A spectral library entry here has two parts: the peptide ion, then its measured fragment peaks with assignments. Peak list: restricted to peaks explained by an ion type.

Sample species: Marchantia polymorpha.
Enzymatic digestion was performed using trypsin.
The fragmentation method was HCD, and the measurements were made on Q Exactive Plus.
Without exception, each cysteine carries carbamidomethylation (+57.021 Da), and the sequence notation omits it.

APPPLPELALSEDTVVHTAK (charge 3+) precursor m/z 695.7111
• 141.1019=554 a2
• 147.1127=73 y1
• 169.0969=425 b2
• 189.0872=68 internal SE-28
• 217.0809=67 internal SE
• 332.1080=107 internal SED
• 456.2575=129 y4
• 555.3245=80 y5
• 639.6777=84 y18(3+)
• 672.0317=65 y19(3+)
• 805.4301=158 y15(2+)
• 815.4633=90 b8
• 870.4653=103 y8
• 886.5024=73 b9
• 910.4987=79 y17(2+)
• 950.0147=112 y18-18(2+)
• 959.0180=999 y18(2+)
• 999.5040=68 y9
• 1086.5365=134 y10
Match confidence: high